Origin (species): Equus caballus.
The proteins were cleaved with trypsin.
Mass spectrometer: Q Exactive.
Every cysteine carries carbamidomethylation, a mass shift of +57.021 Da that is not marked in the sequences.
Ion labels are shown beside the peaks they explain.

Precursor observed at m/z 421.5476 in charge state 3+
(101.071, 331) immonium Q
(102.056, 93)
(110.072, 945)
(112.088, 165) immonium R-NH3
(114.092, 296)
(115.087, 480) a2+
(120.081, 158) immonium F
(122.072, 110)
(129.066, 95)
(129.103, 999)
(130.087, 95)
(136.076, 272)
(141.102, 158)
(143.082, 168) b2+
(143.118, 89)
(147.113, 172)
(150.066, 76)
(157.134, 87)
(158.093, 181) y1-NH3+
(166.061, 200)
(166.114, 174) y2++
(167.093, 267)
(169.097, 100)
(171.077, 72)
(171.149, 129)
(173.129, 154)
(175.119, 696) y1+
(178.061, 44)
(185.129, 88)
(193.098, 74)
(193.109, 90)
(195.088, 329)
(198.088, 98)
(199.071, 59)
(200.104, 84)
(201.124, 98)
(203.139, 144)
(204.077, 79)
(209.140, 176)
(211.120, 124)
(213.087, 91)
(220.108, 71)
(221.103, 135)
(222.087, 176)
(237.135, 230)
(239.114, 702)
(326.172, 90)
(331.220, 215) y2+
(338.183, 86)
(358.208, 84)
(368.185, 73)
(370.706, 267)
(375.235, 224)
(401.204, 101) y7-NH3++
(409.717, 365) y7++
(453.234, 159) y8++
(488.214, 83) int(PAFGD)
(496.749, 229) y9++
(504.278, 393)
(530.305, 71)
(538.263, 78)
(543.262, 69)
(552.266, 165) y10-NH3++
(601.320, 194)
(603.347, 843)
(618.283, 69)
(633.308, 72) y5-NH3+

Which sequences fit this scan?
AAQSSPAFGDRR
Confidence in the match: probable
Alternative assignments: none in contention

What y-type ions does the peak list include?
y1, y2, y7, y8 and y9.

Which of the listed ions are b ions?
b2.